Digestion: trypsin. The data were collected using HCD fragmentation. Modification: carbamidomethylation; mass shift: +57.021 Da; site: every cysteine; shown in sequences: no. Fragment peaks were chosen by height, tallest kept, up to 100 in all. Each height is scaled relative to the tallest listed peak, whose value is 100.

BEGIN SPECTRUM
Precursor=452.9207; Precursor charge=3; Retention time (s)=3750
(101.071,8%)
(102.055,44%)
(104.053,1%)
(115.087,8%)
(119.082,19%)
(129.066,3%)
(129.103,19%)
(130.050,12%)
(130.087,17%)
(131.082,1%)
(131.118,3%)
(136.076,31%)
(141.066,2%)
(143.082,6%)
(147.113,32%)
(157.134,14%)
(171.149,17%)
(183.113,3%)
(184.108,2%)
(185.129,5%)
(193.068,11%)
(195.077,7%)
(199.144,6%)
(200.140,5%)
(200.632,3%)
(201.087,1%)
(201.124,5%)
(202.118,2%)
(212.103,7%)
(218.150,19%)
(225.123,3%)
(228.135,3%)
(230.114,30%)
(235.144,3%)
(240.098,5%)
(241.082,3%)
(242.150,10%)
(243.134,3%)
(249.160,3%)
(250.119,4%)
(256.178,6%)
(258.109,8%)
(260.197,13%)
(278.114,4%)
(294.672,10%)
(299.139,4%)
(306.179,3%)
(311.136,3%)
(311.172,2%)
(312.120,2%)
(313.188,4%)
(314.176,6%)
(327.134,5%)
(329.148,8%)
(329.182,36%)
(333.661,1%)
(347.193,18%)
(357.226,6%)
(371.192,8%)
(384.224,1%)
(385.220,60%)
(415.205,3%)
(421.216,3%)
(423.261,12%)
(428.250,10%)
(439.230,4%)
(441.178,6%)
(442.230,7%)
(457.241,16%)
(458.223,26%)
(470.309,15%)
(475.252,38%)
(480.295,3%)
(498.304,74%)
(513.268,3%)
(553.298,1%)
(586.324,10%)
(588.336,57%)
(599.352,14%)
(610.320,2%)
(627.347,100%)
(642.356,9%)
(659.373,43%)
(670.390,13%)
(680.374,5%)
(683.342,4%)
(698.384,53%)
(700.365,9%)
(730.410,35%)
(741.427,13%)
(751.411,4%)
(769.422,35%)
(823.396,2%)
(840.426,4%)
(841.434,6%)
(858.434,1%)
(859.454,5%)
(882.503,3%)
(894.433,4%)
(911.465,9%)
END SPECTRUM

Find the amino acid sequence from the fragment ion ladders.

The precursor m/z of 452.9207 at charge 3+ translates to a neutral mass of 1355.740 Da.

y series (read from the C-terminus; start 19.018, water plus a proton):
y1 147.113: +128.095 = K
y2 218.150: +71.037 = A
y3 347.193: +129.043 = perhaps E
y4 475.252: +128.059 = Q
y5 588.336: +113.084 = L/I
y6 659.373: +71.037 = A
y7 730.410: +71.037 = A
y8 859.454: +129.044 = E
Delta (MH+ - last y): 497.29 = a gap (residues unknown)

b series, N-terminal residue first, counted from a proton (1.007):
b2 256.178: +255.171 = a gap that could be R + V
b3 385.220: +129.042 = E
b4 498.304: +113.084 = L/I
b5 627.347: +129.043 = E
b6 698.384: +71.037 = A
b7 769.422: +71.038 = A
b8 882.503: +113.081 = L/I

These singly charged ions give only part of the sequence: <gap 255.171>ELEAALQ<gap 129.043>AK. Leu and Ile weigh the same, so both are written L.

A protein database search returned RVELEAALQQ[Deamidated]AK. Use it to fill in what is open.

RV weighs 255.170, for the gap of 255.171.
Q[Deamidated] weighs 129.043, for the gap of 129.043.
Peptide mass: 1355.741 Da (calculated).

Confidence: very strong
Peaks accounted for:
mz,ion
101.071,imm(Q)
102.055,imm(E)
115.087,internal AA-28
129.103,y1-18
130.087,y1-17
143.082,internal AA
147.113,y1
157.134,internal AL-28
184.108,b3-18^2
185.129,internal AL
200.140,y2-18
201.087,internal EA
201.124,y2-17
218.150,y2
225.123,internal EL-18
242.150,internal LQ
243.134,internal EL
256.178,b2
258.109,internal QQ[Deamidated]
294.672,y5^2
313.188,internal ALQ
314.176,b5^2
329.148,internal QQ[Deamidated]A
347.193,y3
357.226,a3
371.192,internal LQQ[Deamidated]
384.224,internal AALQ
385.220,b3
442.230,internal ALQQ[Deamidated]
457.241,y4-18
458.223,y4-17
470.309,a4
475.252,y4
480.295,b4-18
498.304,b4
588.336,y5
599.352,a5
610.320,b5-17
627.347,b5
659.373,y6
670.390,a6
680.374,b6-18
698.384,b6
730.410,y7
741.427,a7
751.411,b7-18
769.422,b7
859.454,y8
882.503,b8
Apparently also in the isolation window: TQVVAGTNYYIK (3+), giving b2 230.114, y2 260.197, b3 329.182, y3 423.261, b4 428.250, y4 586.324, y5 700.365, y7 858.434